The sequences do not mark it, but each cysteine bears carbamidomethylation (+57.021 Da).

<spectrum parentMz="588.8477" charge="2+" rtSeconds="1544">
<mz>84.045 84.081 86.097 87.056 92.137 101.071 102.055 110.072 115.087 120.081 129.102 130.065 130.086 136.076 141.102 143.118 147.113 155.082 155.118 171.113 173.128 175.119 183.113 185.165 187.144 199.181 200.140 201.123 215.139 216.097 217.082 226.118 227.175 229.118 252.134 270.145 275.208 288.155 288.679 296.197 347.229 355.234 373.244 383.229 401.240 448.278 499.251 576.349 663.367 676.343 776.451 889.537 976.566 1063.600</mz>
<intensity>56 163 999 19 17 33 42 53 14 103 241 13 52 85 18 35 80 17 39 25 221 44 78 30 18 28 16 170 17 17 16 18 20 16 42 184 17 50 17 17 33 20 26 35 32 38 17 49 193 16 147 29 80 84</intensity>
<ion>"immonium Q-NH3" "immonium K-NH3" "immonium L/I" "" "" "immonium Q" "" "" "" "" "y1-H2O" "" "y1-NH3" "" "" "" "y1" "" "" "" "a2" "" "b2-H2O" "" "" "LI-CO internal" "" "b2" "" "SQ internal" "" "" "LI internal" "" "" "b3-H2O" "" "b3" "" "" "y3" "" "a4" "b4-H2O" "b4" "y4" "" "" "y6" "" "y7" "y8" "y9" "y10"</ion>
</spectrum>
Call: ISSLISQTSLK
Confidence in the match: near certain
Precursor mass error: +4.0 ppm
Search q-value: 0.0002
Order not fixed by the main ion series: S6-Q7, S9-L10

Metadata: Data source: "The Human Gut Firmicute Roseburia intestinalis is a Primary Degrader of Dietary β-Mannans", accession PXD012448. Material from Roseburia intestinalis L1-82 was analysed. Conditions of this sample: strain: L1-82; genome: PRJNA30005; medium: YCFA with 0.5% acetylated galactoglucomannan; time: mid-exponential phase. The protease here was trypsin. The instrument was Q Exactive, and the fragmentation method was HCD.